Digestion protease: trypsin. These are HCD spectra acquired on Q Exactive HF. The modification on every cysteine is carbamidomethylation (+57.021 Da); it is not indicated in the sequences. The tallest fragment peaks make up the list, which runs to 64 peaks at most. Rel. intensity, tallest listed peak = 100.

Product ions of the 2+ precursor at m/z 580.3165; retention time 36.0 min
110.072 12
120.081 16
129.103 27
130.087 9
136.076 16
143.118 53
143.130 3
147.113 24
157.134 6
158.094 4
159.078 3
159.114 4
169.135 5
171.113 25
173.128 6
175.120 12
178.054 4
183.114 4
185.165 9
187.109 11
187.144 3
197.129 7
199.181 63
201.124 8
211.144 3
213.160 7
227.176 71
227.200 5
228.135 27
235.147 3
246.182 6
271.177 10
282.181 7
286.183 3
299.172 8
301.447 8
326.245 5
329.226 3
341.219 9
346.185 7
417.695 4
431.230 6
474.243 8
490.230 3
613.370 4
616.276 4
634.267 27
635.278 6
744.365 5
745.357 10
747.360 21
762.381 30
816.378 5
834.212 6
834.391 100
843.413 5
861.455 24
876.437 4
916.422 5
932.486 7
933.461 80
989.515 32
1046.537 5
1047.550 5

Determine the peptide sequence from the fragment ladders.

The uncharged mass of the precursor at m/z 580.3165 (2+) is 1158.618 Da.

Take water plus a proton (19.018) as the start and read the y series from the C-terminus:
y1 175.120: +156.102 = R
y3 346.185: +171.065 = possibly G + N (order not shown)
y4 474.243: +128.058 = Q
y5 634.267: +160.024 = C(+57.02)
y6 747.360: +113.093 = L/I
y7 834.391: +87.031 = S
y8 933.461: +99.070 = V
y9 1046.537: +113.076 = L/I
Going from the last y ion to the whole peptide (MH+): 113.09 = L/I

b series | from N-terminus | start H+ (1.007):
b2 227.176: +226.169 = perhaps L/I + L/I
b3 326.245: +99.069 = V

Reading, N- to C-terminus: LLVSLCQ[171.065 Da]R (unresolved stretches are given as masses). L is written for L/I.

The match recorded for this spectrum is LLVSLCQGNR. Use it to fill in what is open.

The gap of 171.065 is GN, calculated 171.064.
The whole peptide comes to 1158.618 Da, against 1158.618 measured.

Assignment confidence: confident
Identified fragments: 158.09 y1-NH3, 159.11 int(VS-CO), 173.13 int(SL-CO), 175.12 y1, 183.11 int(SL-H2O), 185.17 int(LV-CO), 187.11 int(VS), 199.18 a2, 201.12 int(SL), 213.16 int(LV), 227.18 b2, 326.25 b3, 346.19 y3, 417.70 y7^2, 474.24 y4, 634.27 y5, 747.36 y6, 816.38 y7-H2O, 834.39 y7, 933.46 y8, 1046.54 y9, 1047.55 y9 isotope